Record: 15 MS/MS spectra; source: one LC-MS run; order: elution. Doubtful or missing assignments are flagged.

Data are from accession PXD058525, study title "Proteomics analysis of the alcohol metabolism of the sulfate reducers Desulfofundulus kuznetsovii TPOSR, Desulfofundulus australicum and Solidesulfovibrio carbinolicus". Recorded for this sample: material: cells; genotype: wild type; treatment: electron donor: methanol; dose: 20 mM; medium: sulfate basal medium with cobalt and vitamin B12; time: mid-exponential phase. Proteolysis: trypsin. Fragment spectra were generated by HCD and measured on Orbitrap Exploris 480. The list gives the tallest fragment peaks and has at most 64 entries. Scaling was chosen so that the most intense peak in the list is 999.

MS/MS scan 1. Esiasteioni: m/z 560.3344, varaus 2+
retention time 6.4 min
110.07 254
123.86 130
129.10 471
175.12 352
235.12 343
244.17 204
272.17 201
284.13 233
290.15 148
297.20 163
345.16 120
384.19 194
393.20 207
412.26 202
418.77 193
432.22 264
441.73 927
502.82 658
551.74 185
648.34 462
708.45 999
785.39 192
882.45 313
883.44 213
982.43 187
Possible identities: {"DPAKPAKPAPK": 0.90}
PTMs: none | Share of listed intensity explained: 40% | Backbone bonds with an ion: 5 of 10 | Residues the ladder does not order: P2-A3, P5-K7, P8-A9, P10-K11
Peak annotations: y2 244.17, y4 412.26, y7 708.45, y8²⁺ 418.77, y10²⁺ 502.82, b3 284.13, y1-H2O 129.10, y3-H2O 297.20

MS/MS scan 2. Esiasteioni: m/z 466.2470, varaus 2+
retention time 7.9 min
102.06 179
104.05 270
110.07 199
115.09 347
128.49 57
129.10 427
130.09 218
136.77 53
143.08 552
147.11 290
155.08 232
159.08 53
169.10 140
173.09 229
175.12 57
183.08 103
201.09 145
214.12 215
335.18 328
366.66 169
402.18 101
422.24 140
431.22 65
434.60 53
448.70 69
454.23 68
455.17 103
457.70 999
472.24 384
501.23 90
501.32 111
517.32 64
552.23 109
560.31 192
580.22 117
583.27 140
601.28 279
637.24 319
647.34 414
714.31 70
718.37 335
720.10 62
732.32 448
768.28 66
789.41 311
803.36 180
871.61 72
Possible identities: {"AAAASGADAVK": 0.90}
PTMs: none | Share of listed intensity explained: 34% | Backbone bonds with an ion: 5 of 10 | Residues the ladder does not order: G6-V10
Peak annotations: y1 147.11, y6 560.31, y7 647.34, y8 718.37, y9 789.41, b2 143.08, b3 214.12, y1-H2O 129.10, y1-NH3 130.09, a2 115.09
Likely also present: EAMEHGMK (2+), giving b2 201.09, y3 335.18, y4 472.24, y5 601.28, y6 732.32, y7 803.36

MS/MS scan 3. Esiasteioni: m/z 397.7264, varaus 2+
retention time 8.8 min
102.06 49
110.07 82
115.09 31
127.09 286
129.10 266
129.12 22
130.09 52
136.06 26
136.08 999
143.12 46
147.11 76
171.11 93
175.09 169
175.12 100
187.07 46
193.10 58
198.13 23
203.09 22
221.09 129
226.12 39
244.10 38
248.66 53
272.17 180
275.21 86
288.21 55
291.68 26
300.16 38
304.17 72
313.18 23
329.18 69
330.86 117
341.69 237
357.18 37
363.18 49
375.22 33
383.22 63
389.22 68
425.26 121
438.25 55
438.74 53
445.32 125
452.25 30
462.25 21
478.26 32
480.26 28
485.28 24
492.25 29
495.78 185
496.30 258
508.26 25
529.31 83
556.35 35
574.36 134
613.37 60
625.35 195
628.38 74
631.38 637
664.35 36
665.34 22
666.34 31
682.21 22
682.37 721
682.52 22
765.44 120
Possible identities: {"YGEGLKK": 0.90}
PTMs: none | Share of listed intensity explained: 41% | Backbone bonds with an ion: 5 of 6 | Residues the ladder does not order: G4-L5
Peak annotations: y1 147.11, y2 275.21, y4 445.32, y5 574.36, y6 631.38, b2 221.09, y1-H2O 129.10, y1-NH3 130.09, y5-H2O 556.35, y6-H2O 613.37, a2 193.10, prec-NH3²⁺ 389.22, int. GEG 244.10, int. EGL 300.16, int. GEGL 357.18, immonium E 102.06, immonium Y 136.08

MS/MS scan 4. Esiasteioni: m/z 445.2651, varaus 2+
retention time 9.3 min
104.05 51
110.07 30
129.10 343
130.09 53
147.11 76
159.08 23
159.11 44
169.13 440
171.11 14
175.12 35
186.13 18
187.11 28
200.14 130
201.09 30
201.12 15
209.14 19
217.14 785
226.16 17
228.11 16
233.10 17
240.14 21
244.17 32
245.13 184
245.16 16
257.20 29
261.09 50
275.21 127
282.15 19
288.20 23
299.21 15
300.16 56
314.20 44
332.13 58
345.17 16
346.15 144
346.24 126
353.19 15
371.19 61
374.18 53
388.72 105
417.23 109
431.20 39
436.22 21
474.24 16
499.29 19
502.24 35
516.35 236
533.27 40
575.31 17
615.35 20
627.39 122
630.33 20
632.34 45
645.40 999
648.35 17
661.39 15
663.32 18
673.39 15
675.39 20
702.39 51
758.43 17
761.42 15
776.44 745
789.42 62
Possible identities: {"IMEAVAKK": 0.85}
PTMs: none | Share of listed intensity explained: 75% | Backbone bonds with an ion: 6 of 7 | Residues the ladder does not order: A4-V5
Peak annotations: y1 147.11, y2 275.21, y3 346.24, y5 516.35, y6 645.40, y7 776.44, y7²⁺ 388.72, b2 245.13, b3 374.18, y1-H2O 129.10, y1-NH3 130.09, y2-H2O 257.20, y6-H2O 627.39, y6-H2O²⁺ 314.20, a2 217.14, int. AV 171.11, int. AK 200.14, int. EA 201.09, int. ME-CO 233.10, int. ME 261.09, int. EAV-H2O 282.15, int. VAK 299.21, int. EAV 300.16, int. MEA 332.13, int. EAVA 371.19, int. MEAV 431.20, immonium M 104.05

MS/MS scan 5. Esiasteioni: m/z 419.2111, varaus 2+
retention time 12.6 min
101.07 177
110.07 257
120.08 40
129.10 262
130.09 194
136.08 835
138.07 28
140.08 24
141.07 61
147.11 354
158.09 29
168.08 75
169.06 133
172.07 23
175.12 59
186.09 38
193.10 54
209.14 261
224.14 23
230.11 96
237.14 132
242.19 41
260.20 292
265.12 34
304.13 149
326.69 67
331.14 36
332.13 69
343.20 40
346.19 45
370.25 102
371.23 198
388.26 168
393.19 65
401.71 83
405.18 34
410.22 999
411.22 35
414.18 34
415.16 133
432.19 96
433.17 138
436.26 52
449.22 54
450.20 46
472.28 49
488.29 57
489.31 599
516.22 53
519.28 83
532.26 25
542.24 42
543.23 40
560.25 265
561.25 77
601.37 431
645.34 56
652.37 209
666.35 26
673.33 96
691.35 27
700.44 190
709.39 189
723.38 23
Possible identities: {"NGFVTGDK": 0.65}
Peak annotations: y1 147.11, y5 519.28, y6 666.35, y7 723.38, b2 172.07, y1-H2O 129.10, y1-NH3 130.09, immonium F 120.08
Likely also present: QGYTQLK (2+), giving b2 186.09, y2 260.20, y3 388.26, b4 450.20, y4 489.31, y5 652.37, y6 709.39

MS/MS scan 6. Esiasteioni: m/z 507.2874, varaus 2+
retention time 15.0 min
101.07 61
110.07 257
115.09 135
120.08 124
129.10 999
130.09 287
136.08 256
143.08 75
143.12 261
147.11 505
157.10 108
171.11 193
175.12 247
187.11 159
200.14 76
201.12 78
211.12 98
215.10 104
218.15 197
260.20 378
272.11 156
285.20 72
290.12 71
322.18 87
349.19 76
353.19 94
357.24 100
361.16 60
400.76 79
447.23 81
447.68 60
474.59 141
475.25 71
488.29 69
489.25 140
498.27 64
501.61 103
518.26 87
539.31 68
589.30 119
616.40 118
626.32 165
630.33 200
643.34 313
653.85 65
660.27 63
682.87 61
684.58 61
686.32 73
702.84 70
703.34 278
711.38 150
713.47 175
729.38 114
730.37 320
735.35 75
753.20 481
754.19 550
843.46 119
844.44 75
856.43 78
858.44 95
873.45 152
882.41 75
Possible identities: {"VAISPVNDAK": 0.85}
PTMs: none | Share of listed intensity explained: 35% | Backbone bonds with an ion: 5 of 9 | Residues the ladder does not order: V1-A2, P5-D8
Peak annotations: y1 147.11, y2 218.15, y6 643.34, y6²⁺ 322.18, y7 730.37, y8 843.46, b2 171.11, y1-H2O 129.10, y1-NH3 130.09, y2-H2O 200.14, y2-NH3 201.12, y6-NH3 626.32, a2 143.12

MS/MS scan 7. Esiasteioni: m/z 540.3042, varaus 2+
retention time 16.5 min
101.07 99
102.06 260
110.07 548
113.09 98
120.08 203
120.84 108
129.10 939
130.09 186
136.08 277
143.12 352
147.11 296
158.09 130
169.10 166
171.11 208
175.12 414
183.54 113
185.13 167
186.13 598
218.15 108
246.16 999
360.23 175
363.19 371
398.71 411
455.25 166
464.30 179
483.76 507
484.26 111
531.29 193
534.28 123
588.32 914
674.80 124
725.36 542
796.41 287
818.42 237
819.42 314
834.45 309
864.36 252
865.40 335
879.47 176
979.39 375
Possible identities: not identified

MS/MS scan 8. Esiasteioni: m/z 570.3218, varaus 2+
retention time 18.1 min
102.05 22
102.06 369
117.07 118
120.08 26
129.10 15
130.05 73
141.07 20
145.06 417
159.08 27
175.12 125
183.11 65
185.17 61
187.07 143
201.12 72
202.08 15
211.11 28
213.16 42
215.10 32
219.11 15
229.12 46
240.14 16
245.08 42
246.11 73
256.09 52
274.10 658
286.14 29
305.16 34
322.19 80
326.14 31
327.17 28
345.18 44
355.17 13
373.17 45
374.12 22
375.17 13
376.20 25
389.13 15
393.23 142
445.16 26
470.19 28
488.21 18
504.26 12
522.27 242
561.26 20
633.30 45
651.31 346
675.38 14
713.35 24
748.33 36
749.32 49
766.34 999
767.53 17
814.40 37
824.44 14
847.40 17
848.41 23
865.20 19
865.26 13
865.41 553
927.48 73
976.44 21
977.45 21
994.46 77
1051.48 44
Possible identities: not identified
A peptide near this m/z would explain some peaks: SGEVDEEAFR (2+), giving b2 145.06, y1 175.12, b3 274.10, y2 322.19, b4 373.17, y3 393.23, y4 522.27, y5 651.31, y6 766.34, y7 865.41

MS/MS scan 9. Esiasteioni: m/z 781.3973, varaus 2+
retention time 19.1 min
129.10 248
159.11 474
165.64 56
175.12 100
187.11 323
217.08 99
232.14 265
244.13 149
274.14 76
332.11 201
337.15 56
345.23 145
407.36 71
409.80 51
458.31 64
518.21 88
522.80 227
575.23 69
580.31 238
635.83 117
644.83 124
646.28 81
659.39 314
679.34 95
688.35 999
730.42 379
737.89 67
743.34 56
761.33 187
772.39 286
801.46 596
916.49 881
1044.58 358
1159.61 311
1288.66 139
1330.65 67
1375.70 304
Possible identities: none found

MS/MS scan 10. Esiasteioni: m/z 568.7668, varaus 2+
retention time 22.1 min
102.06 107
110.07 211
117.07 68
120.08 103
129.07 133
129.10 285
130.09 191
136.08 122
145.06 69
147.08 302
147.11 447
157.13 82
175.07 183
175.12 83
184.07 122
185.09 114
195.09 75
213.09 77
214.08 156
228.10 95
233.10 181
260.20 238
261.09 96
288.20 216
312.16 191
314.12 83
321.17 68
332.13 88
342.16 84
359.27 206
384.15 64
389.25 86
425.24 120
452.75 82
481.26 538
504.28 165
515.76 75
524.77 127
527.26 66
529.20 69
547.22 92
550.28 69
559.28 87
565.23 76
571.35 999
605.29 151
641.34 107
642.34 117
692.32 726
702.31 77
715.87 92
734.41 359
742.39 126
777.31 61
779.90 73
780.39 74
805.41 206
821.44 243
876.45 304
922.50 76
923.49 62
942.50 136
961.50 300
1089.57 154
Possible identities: unidentified

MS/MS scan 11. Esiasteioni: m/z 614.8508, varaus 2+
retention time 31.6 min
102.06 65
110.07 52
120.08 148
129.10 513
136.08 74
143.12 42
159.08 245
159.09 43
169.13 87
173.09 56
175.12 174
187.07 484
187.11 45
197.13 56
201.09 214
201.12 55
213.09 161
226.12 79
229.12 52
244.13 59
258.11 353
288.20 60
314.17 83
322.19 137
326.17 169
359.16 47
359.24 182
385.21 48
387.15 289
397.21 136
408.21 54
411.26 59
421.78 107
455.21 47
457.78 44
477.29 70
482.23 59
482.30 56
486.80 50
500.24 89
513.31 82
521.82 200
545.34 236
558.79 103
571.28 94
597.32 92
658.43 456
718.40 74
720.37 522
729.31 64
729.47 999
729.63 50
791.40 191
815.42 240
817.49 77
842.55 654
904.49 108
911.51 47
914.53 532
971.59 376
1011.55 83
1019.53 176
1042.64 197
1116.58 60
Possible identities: {"ADKPVWLMIR": 0.90}
PTMs: none | Share of listed intensity explained: 22% | Backbone bonds with an ion: 6 of 9 | Residues the ladder does not order: A1-D2, W6-M8
Peak annotations: y1 175.12, y2 288.20, y5 718.40, y6 817.49, y7 914.53, y7²⁺ 457.78, y8 1042.64, y8²⁺ 521.82, b2 187.07, y8-NH3²⁺ 513.31, b7-NH3²⁺ 397.21, a2 159.08, immonium W 159.09
Likely also present: IPDLAPSVDFR (2+), giving y2 322.19, b3 326.17, y6 720.37, y7 791.40, y8 904.49, y9 1019.53, y10 1116.58

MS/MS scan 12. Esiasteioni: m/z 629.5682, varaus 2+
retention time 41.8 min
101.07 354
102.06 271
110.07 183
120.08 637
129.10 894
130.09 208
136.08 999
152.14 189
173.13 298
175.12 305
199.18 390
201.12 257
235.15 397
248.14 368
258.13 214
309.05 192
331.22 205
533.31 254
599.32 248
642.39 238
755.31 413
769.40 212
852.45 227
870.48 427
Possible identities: no reliable match

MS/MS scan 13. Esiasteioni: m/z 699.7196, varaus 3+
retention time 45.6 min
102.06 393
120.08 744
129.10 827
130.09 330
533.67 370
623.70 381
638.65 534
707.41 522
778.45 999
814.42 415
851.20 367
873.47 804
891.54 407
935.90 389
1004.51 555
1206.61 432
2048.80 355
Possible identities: {"IPPGSAIAAITTMDVQELAAK": 0.90}
PTMs: none | Share of listed intensity explained: 55% | Backbone bonds with an ion: 5 of 20 | Residues the ladder does not order: I1-A8, D14-K21
Peak annotations: y8 873.47, y9 1004.51, y11 1206.61, b8 707.41, b9 778.45, y1-H2O 129.10, y1-NH3 130.09, immonium E 102.06

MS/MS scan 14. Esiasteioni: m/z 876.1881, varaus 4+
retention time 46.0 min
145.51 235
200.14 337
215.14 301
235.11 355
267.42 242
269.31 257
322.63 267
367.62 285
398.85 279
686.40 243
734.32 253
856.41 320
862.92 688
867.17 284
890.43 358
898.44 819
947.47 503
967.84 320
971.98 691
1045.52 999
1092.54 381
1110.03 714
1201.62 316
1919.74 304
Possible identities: none found

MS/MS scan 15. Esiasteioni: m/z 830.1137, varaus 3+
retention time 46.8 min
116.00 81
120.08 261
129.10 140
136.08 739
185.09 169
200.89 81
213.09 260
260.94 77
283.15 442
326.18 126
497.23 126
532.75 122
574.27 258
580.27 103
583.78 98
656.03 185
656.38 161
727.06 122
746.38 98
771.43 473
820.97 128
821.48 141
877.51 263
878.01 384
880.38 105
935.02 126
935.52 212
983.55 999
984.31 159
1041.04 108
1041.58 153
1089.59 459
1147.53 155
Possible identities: {"YFPDPDLVPVRIEAATLETWR": 0.90}
PTMs: none | Share of listed intensity explained: 74% | Backbone bonds with an ion: 7 of 20 | Residues the ladder does not order: Y1-F2, P9-R21
Peak annotations: y13²⁺ 771.43, y14²⁺ 820.97, y15²⁺ 877.51, y16²⁺ 935.02, y17²⁺ 983.55, y18²⁺ 1041.04, y19²⁺ 1089.59, y4-NH3 574.27, a2 283.15, int. PD-CO 185.09, int. PD 213.09, int. PDL 326.18, immonium F 120.08, immonium Y 136.08, y14²⁺+i 821.48, y15²⁺+i 878.01, y16²⁺+i 935.52